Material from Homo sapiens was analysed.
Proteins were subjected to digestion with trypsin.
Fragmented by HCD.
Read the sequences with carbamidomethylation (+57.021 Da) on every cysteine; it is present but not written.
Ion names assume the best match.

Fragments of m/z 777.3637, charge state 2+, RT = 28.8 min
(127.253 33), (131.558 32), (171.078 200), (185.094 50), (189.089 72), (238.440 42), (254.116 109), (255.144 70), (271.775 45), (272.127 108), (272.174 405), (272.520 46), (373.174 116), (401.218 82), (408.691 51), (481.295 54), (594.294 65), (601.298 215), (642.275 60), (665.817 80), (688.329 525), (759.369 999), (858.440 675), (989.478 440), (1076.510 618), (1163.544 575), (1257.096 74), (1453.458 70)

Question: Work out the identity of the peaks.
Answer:
y7	759.369
y8	858.440
y10	1076.510
y11	1163.544
y6	688.329
y9	989.478
y2	272.174
y5	601.298
b2-H2O	171.078
b4-H2O	373.174
b3-H2O	272.127
y3	401.218
b2	189.089
y2-NH3	255.144

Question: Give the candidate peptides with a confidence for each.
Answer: TSTTSSMVASAEQ[+0.9840]PR, probability 99%

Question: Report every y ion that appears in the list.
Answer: y2, y3, y5, y6, y7, y8, y9, y10 and y11.

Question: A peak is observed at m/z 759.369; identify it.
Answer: Peak at m/z 759.369, assigned y7: the last 7 residues (ASAEQPR), charge 1+.

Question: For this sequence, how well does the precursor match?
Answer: m/z (calc) = 777.3592; error = +5.8 ppm.

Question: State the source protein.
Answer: Protein phosphatase inhibitor 2 family member B (PPP1R2B, Q6NXS1), residues 19 to 33; the same sequence is also encoded elsewhere (other genes: 1).